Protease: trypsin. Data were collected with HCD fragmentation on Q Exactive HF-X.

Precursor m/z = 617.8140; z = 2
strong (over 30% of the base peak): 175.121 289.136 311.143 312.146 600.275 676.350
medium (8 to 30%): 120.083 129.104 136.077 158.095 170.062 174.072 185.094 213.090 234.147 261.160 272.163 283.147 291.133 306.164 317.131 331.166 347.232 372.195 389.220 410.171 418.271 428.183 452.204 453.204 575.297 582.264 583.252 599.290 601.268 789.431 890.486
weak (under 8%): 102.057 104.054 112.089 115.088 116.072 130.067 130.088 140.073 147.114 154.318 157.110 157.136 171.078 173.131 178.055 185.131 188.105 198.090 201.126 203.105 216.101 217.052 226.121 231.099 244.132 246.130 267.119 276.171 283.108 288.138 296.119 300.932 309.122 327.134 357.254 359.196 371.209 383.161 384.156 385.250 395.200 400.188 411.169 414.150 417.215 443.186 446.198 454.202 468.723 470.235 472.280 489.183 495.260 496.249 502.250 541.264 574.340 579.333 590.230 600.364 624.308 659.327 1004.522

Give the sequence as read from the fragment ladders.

Precursor m/z 617.8140 at 2+ works out to 1233.613 Da neutral mass.

y series | from C-terminus | start H2O + H+ (19.018):
y1 147.114: +128.096 = K
y2 261.160: +114.046 = N
y3 389.220: +128.060 = Q
y4 575.297: +186.077 = W
y5 676.350: +101.053 = T
y6 789.431: +113.081 = L/I
y7 890.486: +101.055 = T
y8 1004.522: +114.036 = N
Beyond the last y ion, up to the whole peptide (MH+): 230.10 = a gap, perhaps E + T, or M + V

b ladder (N-terminus first), start = proton (1.007):
b2 231.099: +230.092 = a gap, perhaps E + T, or M + V
b4 446.198: +215.099 = a gap, perhaps N + T, or Q + S

From these steps alone: <230.092>NTLTWQNK. Each L may be isoleucine.

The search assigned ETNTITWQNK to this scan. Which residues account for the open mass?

230.092: ET, 230.090 by calculation
Calculated mass 1233.599 Da; observed 1233.613 Da.

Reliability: 99%
Matched peaks: 102.057 (a1), 129.104 (y1-H2O), 130.088 (y1-NH3), 147.114 (y1), 203.105 (a2), 213.090 (b2-H2O), 231.099 (b2), 244.132 (y2-NH3), 261.160 (y2), 327.134 (b3-H2O), 371.209 (y3-H2O), 372.195 (y3-NH3), 389.220 (y3), 428.183 (b4-H2O), 446.198 (b4), 541.264 (b5-H2O), 575.297 (y4), 659.327 (y5-NH3), 676.350 (y5), 789.431 (y6), 890.486 (y7), 1004.522 (y8)